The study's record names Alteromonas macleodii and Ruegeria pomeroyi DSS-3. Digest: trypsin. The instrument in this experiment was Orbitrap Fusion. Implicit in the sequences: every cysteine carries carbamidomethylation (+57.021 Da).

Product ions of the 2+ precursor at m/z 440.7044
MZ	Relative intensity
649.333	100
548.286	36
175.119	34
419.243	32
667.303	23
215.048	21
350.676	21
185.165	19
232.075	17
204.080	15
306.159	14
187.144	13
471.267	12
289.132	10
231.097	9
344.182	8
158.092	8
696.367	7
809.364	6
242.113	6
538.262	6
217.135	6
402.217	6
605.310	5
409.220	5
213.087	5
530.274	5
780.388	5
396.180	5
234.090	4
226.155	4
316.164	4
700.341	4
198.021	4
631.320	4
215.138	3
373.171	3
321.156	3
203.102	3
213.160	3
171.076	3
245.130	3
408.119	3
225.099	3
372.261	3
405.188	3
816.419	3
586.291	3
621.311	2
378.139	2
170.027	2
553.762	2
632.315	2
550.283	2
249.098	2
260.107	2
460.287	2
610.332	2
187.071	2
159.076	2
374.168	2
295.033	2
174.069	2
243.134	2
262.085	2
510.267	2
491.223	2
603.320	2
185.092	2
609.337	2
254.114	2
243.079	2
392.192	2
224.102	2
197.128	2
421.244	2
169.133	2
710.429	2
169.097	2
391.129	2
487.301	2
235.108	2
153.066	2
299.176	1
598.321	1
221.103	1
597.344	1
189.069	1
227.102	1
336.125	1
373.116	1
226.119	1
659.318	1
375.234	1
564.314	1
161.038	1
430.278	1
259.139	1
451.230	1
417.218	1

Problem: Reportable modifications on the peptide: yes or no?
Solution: No, there is none to report.

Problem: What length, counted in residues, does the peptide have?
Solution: 7 residues in total.

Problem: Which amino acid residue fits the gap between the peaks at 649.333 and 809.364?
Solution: Spacing 160.031 -> cysteine (C) with carbamidomethylation, residue mass 160.031.

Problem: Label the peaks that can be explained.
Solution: y1 at 175.119; y2 at 306.159; y3 at 419.243; y4 at 548.286; y5 at 649.333; y6 at 809.364; y6^2+ at 405.188; b2 at 232.075; y1-NH3 at 158.092; y2-NH3 at 289.132; y3-NH3 at 402.217; y4-H2O at 530.274; y5-H2O at 631.320; y5-H2O^2+ at 316.164; y6-H2O^2+ at 396.180; a2 at 204.080; int(TE-CO) at 203.102; int(TE-H2O) at 213.087; int(EL-CO) at 215.138; int(LM-CO) at 217.135; int(TE) at 231.097; int(CT-CO) at 234.090; int(EL) at 243.134; int(LM) at 245.130; int(CT) at 262.085; int(TEL) at 344.182; int(CTE-H2O) at 373.116; int(CTE) at 391.129

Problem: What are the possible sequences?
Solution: ACTELMR [confident, 99%]

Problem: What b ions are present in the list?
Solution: b2.

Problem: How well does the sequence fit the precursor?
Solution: 0.0 ppm, based on a calculated m/z of 440.7044.

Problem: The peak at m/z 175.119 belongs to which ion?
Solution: m/z 175.119 is identified as y1, representing the last residue (R), charge 1+.

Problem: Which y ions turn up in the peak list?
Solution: y1, y2, y3, y4, y5 and y6.